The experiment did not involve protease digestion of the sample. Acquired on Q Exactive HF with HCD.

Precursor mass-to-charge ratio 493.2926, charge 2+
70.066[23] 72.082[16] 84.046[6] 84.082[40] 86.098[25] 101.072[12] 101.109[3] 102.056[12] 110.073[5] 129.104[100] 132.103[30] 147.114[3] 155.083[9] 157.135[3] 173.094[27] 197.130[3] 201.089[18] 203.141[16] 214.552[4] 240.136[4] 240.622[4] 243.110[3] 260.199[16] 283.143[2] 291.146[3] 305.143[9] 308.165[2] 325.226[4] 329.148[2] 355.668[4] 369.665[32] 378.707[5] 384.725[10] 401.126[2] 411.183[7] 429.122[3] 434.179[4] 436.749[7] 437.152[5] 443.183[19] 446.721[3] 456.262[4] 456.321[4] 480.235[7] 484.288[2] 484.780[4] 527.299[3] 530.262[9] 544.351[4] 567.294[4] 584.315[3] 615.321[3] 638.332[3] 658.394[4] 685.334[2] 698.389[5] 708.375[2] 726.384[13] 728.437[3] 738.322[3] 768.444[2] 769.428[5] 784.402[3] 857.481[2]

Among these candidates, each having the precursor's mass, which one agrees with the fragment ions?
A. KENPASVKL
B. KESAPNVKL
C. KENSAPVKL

Result: C, KENSAPVKL. Count of matched b and y ions: 5 for A, 5 for B and 7 for C.

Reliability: 0.99
Marked peaks: imm(P) 70.07, imm(V) 72.08, imm(E-H2O) 84.05, imm(K-NH3) 84.08, imm(L/I) 86.10, a1 101.11, imm(E) 102.06, y1 132.10, b2-H2O 240.14, y2 260.20, int. PVK 325.23, y4 456.32, p-H2O^2+ 484.29, p-NH3^2+ 484.78, b5 530.26, a7 698.39, b7-H2O 708.38, b7 726.38, y7 728.44, y8 857.48